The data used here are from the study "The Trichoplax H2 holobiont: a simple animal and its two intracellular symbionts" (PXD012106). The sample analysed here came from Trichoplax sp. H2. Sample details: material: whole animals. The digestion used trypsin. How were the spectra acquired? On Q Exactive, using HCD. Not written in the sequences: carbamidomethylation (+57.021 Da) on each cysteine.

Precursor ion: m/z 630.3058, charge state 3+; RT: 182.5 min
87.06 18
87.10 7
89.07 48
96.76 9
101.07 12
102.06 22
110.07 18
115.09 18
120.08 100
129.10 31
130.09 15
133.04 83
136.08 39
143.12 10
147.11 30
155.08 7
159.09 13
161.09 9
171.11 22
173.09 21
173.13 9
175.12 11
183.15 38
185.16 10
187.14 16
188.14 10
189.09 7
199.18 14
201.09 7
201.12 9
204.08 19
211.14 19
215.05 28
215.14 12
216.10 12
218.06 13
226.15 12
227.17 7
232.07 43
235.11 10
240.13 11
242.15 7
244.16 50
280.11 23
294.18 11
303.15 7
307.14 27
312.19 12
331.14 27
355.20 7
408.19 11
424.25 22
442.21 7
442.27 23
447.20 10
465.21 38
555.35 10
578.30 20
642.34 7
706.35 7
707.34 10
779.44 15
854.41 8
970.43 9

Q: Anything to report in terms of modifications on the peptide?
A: Nope.

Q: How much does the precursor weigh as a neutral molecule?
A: The m/z less the proton mass (1.00728), all multiplied by 3, is 1887.896 Da.

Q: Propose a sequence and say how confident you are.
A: LGCFSNTGSWSHLPTPK
Est. probability: 99%

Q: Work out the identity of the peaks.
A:
- 147.11: y(1)
- 244.16: y(2)
- 442.27: y(4)
- 555.35: y(5)
- 779.44: y(7)
- 706.35: y(13)(2+)
- 171.11: b(2)
- 331.14: b(3)
- 129.10: y(1)-H2O
- 130.09: y(1)-NH3
- 226.15: y(2)-H2O
- 424.25: y(4)-H2O
- 143.12: a(2)
- 303.15: a(3)
- 294.18: internal LPT-H2O
- 312.19: internal LPT
- 87.06: immonium N
- 110.07: immonium H
- 120.08: immonium F
- 133.04: immonium C(cam)
- 159.09: immonium W
Probable second peptide in the scan: ACPLTTNCDFEIGTCK, charge 3, m/z 629.61; its peaks: b(2) 232.07, y(2) 307.14, y(3) 408.19, b(4) 442.21, y(4) 465.21, y(5) 578.30, y(6) 707.34, y(7) 854.41